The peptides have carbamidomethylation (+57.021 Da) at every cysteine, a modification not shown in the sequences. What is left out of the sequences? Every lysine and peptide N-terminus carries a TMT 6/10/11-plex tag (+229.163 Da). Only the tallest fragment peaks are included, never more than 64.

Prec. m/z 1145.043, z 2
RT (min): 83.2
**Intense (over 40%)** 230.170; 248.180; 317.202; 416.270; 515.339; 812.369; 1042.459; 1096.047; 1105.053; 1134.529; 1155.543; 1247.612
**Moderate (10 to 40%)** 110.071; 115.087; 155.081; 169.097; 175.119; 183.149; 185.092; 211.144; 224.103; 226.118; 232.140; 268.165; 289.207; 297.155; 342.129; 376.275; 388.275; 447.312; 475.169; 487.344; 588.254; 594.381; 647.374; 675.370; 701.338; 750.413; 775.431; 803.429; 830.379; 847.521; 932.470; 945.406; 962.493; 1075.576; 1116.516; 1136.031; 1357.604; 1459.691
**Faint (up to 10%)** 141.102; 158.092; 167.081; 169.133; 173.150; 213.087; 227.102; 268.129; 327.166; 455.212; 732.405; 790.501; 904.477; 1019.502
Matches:
1. SVVCQESDLPDELLY[Phospho]GR [firm, 99%]
Modified residues: phosphorylation on Y15
Formula: C92[13C]4H155N23[15N]O36PS
Calculated mass: 2288.0599 Da
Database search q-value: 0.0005
Source protein: LanC-like protein 2 (LANCL2, Q9NS86)
Residues: 184-200
Organism: Homo sapiens
Neutral mass: 2288.071 Da
Residues the ladder does not order: none
Peak assignments: 158.092 is y_1-NH3; 175.119 is y_1; 183.149 is int(LP-CO); 185.092 is int(PD-CO); 211.144 is int(LP); 213.087 is int(PD); 230.170 is whole tag; 232.140 is y_2; 289.207 is a_1; 317.202 is b_1; 342.129 is int(PDE); 388.275 is a_2; 416.270 is b_2; 455.212 is int(LPDE); 475.169 is y_3; 487.344 is a_3; 515.339 is b_3; 588.254 is y_4; 647.374 is a_4; 675.370 is b_4; 701.338 is y_5; 775.431 is a_5; 803.429 is b_5; 812.369 is y_6-H2O; 830.379 is y_6; 904.477 is a_6; 932.470 is b_6; 945.406 is y_7; 1019.502 is b_7; 1042.459 is y_8; 1096.047 is precursor-H3PO4²⁺; 1116.516 is b_8-H2O; 1134.529 is b_8; 1136.031 is precursor-H2O²⁺; 1155.543 is y_9; 1247.612 is b_9; 1357.604 is y_11; 1459.691 is b_11

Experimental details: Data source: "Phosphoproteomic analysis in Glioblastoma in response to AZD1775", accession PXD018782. Species of origin: Homo sapiens. Sample conditions: strain: patient-derived xenograft line GBM84; material: glioblastoma xenograft tumour tissue; health: glioblastoma; method: TMT10plex labelling. Digested with trypsin. Fragmentation used: HCD.